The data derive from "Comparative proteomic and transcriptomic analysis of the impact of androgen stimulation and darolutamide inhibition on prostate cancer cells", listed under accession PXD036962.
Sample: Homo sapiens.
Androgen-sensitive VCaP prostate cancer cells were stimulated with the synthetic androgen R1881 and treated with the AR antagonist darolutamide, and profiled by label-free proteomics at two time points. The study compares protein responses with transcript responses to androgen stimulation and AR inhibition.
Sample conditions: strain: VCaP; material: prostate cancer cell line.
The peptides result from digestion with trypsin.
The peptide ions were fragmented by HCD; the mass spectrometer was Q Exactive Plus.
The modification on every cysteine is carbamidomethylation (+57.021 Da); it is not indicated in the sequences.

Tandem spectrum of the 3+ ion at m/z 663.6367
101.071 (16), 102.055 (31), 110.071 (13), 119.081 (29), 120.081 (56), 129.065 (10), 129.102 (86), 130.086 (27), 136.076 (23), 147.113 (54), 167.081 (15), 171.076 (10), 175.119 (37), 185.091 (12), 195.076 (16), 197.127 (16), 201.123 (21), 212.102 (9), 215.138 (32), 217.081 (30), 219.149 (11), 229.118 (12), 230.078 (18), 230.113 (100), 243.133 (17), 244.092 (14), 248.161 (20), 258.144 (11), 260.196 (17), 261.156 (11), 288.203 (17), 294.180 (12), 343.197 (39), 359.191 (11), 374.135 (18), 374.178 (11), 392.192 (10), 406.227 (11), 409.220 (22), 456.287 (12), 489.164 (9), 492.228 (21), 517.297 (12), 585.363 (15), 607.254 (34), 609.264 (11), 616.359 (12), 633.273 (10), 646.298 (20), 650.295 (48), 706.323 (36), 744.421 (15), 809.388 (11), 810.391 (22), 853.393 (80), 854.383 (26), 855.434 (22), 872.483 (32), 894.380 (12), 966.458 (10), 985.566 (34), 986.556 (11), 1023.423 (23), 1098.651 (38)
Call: KFMQDPM[+15.9949]EIFVDDETK (almost certain)
Theoretical neutral mass: 1987.8907 Da | Mass error: -1.2 ppm | Backbone bonds with an ion: 10 of 15 | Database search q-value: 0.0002 | From protein: Spliceosome RNA helicase DDX39B (DDX39B, Q13838) | Position in protein: 241-256 | Order not fixed by the main ion series: K1-D5, D13-E14
Fragment matches: 147.113 (y1), 248.161 (y2), 492.228 (y4), 607.254 (y5), 706.323 (y6), 853.393 (y7), 650.295 (b5), 374.178 (b6²⁺), 894.380 (b7), 1023.423 (b8), 129.102 (y1-H2O), 130.086 (y1-NH3), 359.191 (y3-H2O), 633.273 (b5-NH3), 374.135 (internal PM[+15.9949]E), 489.164 (internal DPM[+15.9949]E), 101.071 (imm. Q), 102.055 (imm. E), 120.081 (imm. F)
Probably mixed in: TQLIQQVEQLK (2+, m/z 664.38): 230.113 (b2), 260.196 (y2), 343.197 (b3), 517.297 (y4), 744.421 (y6), 872.483 (y7), 985.566 (y8), 1098.651 (y9)